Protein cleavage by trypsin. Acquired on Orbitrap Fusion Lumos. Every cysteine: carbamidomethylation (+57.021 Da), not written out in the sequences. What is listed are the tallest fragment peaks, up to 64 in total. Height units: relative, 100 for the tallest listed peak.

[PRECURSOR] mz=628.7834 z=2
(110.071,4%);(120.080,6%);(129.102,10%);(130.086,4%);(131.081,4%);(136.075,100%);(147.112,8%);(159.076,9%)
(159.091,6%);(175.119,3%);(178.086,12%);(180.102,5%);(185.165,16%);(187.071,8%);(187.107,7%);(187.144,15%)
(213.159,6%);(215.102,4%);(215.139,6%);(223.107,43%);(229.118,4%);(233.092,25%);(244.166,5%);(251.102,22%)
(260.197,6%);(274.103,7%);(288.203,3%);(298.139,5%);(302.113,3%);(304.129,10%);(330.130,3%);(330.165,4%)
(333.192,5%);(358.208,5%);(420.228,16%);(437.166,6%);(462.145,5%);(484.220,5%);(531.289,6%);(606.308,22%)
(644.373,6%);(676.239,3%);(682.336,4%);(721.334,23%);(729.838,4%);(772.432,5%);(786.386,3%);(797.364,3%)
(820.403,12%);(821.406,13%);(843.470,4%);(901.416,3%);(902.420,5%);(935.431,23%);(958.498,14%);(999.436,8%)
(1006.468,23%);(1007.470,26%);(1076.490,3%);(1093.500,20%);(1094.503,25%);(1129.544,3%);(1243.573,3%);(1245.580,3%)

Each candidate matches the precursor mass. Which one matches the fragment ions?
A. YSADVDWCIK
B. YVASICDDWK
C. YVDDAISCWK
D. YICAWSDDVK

YSADVDWCIK, labeled A. Match counts for b and y ions: 11 for A, 3 for B, 3 for C and 2 for D.

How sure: confident
Marked peaks: imm Y at 136.08; a2 at 223.11; y8 isotope at 1007.47; b2-H2O at 233.09; y9 isotope at 1094.50; y8 at 1006.47; y5 at 721.33; y7 at 935.43; y4 at 606.31; b2 at 251.10; y9 at 1093.50; y3 at 420.23; y6 at 820.40; b3-H2O at 304.13; y1-H2O at 129.10; int(SA) at 159.08; int(AD) at 187.07; y1 at 147.11; int(SAD) at 274.10; int(DV-CO) at 187.11; imm W at 159.09; b4 at 437.17; y2 at 260.20; int(DWC) at 462.15; int(DV) at 215.10; int(SA-CO) at 131.08; y1-NH3 at 130.09; int(DW) at 302.11; int(DVD) at 330.13
Probably mixed in: VLTIDVDNLDYQHNPK [z=3] - b2 at 213.16; y2 at 244.17; y3 at 358.21; y6 at 786.39; y7 at 901.42; y10 at 1243.57